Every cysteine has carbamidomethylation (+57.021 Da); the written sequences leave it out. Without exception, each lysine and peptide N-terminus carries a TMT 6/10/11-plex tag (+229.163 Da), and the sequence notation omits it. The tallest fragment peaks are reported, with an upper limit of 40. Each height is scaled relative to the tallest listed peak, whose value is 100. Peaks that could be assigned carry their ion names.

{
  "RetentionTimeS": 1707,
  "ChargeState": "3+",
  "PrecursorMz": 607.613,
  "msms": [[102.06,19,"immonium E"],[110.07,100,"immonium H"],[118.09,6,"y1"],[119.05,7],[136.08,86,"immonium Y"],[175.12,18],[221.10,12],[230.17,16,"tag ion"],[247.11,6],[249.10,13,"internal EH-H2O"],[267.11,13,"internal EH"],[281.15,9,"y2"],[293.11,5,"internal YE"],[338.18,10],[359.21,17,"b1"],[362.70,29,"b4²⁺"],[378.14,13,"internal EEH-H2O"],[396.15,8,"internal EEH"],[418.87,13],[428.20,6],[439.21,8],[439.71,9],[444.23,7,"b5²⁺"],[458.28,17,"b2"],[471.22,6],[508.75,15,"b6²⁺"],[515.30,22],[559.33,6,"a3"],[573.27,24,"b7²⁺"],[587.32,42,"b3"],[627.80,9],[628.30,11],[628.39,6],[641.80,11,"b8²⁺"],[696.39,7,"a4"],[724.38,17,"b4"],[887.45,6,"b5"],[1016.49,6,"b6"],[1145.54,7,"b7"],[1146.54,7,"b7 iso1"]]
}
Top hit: EVEHYEEHEEYV - 0.99
Modified residues: only the fixed ones | Matched intensity: 78% | Backbone bonds with an ion: 10 of 11 | From protein: Titin (Ttn, A2ASS6) | Species: Mus musculus | Measured neutral mass: 1819.817 Da | Specificity: one end was not made by the enzyme | Residues the ladder does not order: none

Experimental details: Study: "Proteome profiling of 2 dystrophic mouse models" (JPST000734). The material is from Mus musculus. Cleavage enzyme: trypsin. Instrument: Q Exactive, HCD.